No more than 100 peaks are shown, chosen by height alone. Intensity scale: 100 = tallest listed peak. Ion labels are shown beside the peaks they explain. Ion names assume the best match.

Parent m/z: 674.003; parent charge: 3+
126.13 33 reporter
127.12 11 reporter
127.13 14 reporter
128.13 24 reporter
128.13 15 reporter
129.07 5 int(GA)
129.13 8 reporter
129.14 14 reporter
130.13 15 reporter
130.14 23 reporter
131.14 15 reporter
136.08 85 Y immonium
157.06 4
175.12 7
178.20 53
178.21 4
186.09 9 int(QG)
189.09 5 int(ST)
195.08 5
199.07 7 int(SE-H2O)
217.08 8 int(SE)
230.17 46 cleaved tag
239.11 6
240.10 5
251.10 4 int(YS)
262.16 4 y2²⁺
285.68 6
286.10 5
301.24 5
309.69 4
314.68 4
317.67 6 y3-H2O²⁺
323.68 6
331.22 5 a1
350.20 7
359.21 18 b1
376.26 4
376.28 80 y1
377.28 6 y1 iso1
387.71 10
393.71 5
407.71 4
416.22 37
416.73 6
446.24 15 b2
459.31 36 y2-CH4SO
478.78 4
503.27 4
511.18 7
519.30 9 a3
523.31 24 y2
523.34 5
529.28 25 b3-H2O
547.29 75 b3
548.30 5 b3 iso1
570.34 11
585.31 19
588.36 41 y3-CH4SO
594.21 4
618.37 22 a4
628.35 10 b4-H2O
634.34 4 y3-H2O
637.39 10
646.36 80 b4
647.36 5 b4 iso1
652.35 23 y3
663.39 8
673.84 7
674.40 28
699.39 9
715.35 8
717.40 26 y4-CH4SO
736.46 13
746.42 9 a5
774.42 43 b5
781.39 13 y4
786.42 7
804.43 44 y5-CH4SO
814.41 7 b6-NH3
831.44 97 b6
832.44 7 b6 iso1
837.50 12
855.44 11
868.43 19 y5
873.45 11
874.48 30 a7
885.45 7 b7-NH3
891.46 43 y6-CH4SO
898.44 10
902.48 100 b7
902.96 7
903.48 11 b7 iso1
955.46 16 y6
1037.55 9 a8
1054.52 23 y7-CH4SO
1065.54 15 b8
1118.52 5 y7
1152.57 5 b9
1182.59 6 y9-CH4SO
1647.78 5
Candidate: [TMT6plex]-ESTVQGAYSSEEM[Oxidation]K[TMT6plex]
Chance of being right: 99%
Elemental formula: C79[13C]8H140N18[15N]2O32S | Calculated mass: 2018.9872 Da | Share of listed intensity explained: 78% | Protein's organism: Mus musculus | Observed mass: 2018.987 Da | Residues the ladder does not order: none

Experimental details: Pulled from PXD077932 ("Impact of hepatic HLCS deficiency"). Sampled organism(s): Mus musculus. Conditions of this sample: run type: fraction series; material: liver; genotype: Hlcs floxed; time: 24 h fasted; tmt mix: eGFP-injected control and iCre-injected Hlcs liver knockout; fraction: 12. The digestion used trypsin. Run on Orbitrap Fusion Lumos, fragmented with HCD.